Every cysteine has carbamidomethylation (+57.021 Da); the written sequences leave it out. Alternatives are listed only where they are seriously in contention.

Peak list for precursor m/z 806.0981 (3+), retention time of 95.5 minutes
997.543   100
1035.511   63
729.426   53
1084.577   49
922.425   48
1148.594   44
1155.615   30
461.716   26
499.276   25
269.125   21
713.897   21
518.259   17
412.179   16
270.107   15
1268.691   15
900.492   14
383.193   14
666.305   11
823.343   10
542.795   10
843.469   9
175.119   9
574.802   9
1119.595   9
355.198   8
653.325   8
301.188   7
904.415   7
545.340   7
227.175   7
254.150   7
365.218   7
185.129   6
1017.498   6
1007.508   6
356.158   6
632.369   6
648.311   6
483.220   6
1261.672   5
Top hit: PGDLPADAQGLILASPGNPSGTVLR (high)
Elemental formula: C105H174N30O35; Calculated monoisotopic mass: 2415.2758 Da; Precursor error: -1.4 ppm; Matched intensity: 81%; Backbone bonds with an ion: 15 of 24; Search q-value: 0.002; Protein: Aminotransferase (Pden_1818, A1B321)
Fragment matches:
| m/z | ion |
|---|---|
| 175.12 | y1 |
| 185.13 | LA internal |
| 227.18 | LI internal |
| 269.13 | PGN internal |
| 270.11 | b3 |
| 355.20 | a4 |
| 356.16 | SPGN internal |
| 365.22 | y7++ |
| 383.19 | b4 |
| 483.22 | PADAQ internal |
| 499.28 | y10++ |
| 542.80 | y11++ |
| 545.34 | y5 |
| 632.37 | y6 |
| 666.31 | b7 |
| 729.43 | y7 |
| 843.47 | y8 |
| 900.49 | y9 |
| 904.42 | b10-H2O |
| 922.43 | b10 |
| 997.54 | y10 |
| 1017.50 | b11-H2O |
| 1035.51 | b11 |
| 1084.58 | y11 |
| 1148.59 | b12 |
| 1155.62 | y12 |
| 1261.67 | b13 |
| 1268.69 | y13 |

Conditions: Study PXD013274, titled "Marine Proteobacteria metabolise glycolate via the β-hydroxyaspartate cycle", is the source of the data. Species: Paracoccus denitrificans PD1222. Experimental condition: strain: PD1222; material: cells; time: mid-exponential phase; extract: SDS lysate, tryptic peptides (SP3). Enzyme used for proteolysis: trypsin. Spectra from Q Exactive.